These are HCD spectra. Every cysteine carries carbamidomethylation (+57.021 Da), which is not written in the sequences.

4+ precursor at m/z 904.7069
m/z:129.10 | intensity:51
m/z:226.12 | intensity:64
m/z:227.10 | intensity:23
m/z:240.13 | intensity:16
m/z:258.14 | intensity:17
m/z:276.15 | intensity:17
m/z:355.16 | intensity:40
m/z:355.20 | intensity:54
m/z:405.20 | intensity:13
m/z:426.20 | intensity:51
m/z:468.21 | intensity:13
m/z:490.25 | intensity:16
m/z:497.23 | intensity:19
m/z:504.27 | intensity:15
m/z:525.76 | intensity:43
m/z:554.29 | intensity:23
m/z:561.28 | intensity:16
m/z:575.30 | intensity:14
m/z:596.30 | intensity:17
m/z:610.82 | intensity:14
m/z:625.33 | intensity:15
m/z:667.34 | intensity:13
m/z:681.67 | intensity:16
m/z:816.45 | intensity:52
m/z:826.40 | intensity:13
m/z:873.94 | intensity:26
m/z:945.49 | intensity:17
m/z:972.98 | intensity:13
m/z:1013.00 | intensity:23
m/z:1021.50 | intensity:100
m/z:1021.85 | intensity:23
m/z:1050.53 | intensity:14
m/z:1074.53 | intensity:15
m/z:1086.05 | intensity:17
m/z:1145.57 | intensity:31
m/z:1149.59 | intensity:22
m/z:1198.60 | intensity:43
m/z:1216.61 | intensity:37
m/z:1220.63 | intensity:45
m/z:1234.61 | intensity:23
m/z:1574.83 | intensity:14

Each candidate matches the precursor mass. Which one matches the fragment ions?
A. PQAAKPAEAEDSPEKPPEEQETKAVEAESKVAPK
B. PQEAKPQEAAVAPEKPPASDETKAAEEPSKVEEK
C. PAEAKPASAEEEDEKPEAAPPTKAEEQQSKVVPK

B

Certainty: very high
Explained peaks: 276.15 y2 | 405.20 y3 | 504.27 y4 | 816.45 y7 | 945.49 y8 | 1074.53 y9 | 1145.57 y10 | 1216.61 y11 | 972.98 y18 2+ | 1198.60 y22 2+ | 226.12 b2 | 355.16 b3 | 426.20 b4 | 554.29 b5 | 490.25 b9 2+ | 1050.53 b10 | 525.76 b10 2+ | 1149.59 b11 | 575.30 b11 2+ | 1220.63 b12 | 610.82 b12 2+ | 1574.83 b15 | 129.10 y1-H2O | 258.14 y2-H2O | 1013.00 b20-NH3 2+ | 227.10 int. PE | 355.20 int. PEK | 468.21 int. PPASD | 497.23 int. PQEAA | 596.30 int. PQEAAV